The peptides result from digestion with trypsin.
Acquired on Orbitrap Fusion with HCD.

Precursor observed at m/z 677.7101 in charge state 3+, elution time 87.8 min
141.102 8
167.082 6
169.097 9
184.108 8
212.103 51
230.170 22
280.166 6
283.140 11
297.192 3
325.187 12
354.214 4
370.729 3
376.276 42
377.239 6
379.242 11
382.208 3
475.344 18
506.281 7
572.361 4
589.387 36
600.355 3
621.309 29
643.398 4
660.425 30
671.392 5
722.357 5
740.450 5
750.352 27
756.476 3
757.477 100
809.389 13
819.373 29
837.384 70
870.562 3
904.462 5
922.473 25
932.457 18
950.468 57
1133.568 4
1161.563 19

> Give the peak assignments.
141.102 is internal PA-CO, 169.097 is internal PA, 184.108 is internal PN-CO, 212.103 is internal PN, 230.170 is intact tag, 283.140 is internal PAN, 325.187 is internal LPN, 370.729 is y5-NH3++, 376.276 is y1+, 377.239 is b1+, 379.242 is y5++, 382.208 is internal PANV, 475.344 is y2+, 506.281 is b2+, 572.361 is y3-NH3+, 589.387 is y3+, 621.309 is b3+, 643.398 is y4-NH3+, 660.425 is y4+, 722.357 is a4+, 740.450 is y5-NH3+, 750.352 is b4+, 757.477 is y5+, 809.389 is a5+, 819.373 is b5-H2O+, 837.384 is b5+, 870.562 is y6+, 922.473 is a6+, 932.457 is b6-H2O+, 950.468 is b6+, 1133.568 is a8+, 1161.563 is b8+

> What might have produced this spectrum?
{"[+229.1629]-FEDESLPNLPANVK[+229.1629]": "99%"}

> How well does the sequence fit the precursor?
Referenced to the computed m/z of 677.7103, the error is -0.3 ppm.

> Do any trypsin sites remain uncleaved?
No, none.

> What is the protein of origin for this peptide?
UDP-glucuronosyltransferase (Ugt49B1, Q9W2J4), residues 341 to 354.